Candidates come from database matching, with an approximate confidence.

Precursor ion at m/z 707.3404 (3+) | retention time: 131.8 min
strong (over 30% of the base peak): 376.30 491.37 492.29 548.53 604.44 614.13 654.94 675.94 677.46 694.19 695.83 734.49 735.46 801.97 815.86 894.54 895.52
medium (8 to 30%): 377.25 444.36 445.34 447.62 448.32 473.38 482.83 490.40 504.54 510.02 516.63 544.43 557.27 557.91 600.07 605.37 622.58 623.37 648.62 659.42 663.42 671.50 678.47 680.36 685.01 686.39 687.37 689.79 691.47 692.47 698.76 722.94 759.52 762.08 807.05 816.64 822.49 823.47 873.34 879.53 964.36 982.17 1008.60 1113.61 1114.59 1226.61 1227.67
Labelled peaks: 376.30 [y1]; 377.25 [y1 13C]; 448.32 [b7++]; 473.38 [y2-H2O or b3-H2O]; 482.83 [b8-H2O++]; 491.37 [y2 or b3]; 504.54 [y6++]; 548.53 [b9-H2O++]; 557.27 [b9++]; 604.44 [b4]; 614.13 [b10++]; 659.42 [y3-H2O]; 663.42 [a5]; 677.46 [y3]; 678.47 [y3 13C]; 685.01 [b11-H2O++]; 691.47 [b5]; 694.19 [b11++]; 734.49 [y4]; 894.54 [y5]; 1113.61 [b9]; 1114.59 [b9 13C]; 1226.61 [b10]
Top candidate: [+229.1629]-GM[+15.9949]GLSM[+15.9949]GSMIC[+57.0215]GWDK[+229.1629] - 0.80 / [+229.1629]-GM[+15.9949]GLSMGSM[+15.9949]IC[+57.0215]GWDK[+229.1629] - 0.20
The peaks do not settle the modification site.
Source protein: Proteasome subunit beta type-8 (PSMB8, P28062)
Position in protein: 164-178
Organism: Homo sapiens
Observed mass: 2118.999 Da

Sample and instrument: The specimen is from Homo sapiens. Recorded for this sample: run type: fraction series; strain: Jurkat; material: cells; health: T-cell acute lymphoblastic leukemia cell line; time: 4 hours; tmt channels: vehicle (DMSO) x3, ALV1 1 µM, ALV2 1 µM; fraction: 13. Proteins were digested with trypsin. The fragmentation method was CID, and the measurements were made on Orbitrap Fusion Lumos. Low-resolution MS/MS; allow 0.5 m/z on fragment masses.